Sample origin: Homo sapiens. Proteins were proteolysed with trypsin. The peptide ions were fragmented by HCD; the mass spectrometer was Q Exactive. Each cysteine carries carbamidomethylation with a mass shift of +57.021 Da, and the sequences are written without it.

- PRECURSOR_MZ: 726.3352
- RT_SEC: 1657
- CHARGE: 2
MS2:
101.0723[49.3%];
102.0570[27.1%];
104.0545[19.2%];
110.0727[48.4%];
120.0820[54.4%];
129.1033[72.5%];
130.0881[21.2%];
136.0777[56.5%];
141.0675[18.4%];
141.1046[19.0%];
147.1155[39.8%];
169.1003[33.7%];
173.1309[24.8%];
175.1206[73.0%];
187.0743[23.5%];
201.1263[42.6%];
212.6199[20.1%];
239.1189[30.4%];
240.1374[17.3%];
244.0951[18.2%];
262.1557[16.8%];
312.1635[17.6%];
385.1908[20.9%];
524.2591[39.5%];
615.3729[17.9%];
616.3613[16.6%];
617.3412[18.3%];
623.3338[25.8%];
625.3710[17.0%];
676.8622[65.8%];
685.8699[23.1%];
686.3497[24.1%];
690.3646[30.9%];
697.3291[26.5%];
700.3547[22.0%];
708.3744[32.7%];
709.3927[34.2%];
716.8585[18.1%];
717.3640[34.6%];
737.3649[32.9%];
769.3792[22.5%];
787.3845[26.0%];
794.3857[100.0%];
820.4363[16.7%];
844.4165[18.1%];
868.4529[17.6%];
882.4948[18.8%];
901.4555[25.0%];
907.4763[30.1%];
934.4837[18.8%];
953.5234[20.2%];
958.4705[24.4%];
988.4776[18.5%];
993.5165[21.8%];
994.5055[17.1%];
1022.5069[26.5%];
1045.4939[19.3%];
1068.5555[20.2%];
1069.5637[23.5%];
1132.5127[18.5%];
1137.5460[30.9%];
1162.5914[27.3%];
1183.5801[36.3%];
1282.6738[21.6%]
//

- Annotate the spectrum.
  [(175.1206, "y1+ +R"), (524.2591, "y4+ +SFD"), (623.3338, "y5+ +V"), (737.3649, "y6+ +N"), (794.3857, "y7+ +G"), (907.4763, "y8+ +I"), (1022.5069, "y9+ +D"), (1137.5460, "y10+ +D"), (187.0743, "b2+ +AD"), (101.0723, "imm. Q"), (120.0820, "imm. F")]

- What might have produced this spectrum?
  1) ADQDDIGNVSFDR, confident

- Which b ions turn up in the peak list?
  b2.

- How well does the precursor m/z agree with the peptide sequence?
  The computed m/z is 726.3235; the error is therefore +16.1 ppm.

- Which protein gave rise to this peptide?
  Serine/threonine-protein phosphatase 6 regulatory subunit 3 (PPP6R3, Q5H9R7), residues 570 to 582.

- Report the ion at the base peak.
  The identity of the m/z 794.3857 peak is y7+: the last 7 residues (GNVSFDR), charge 1+.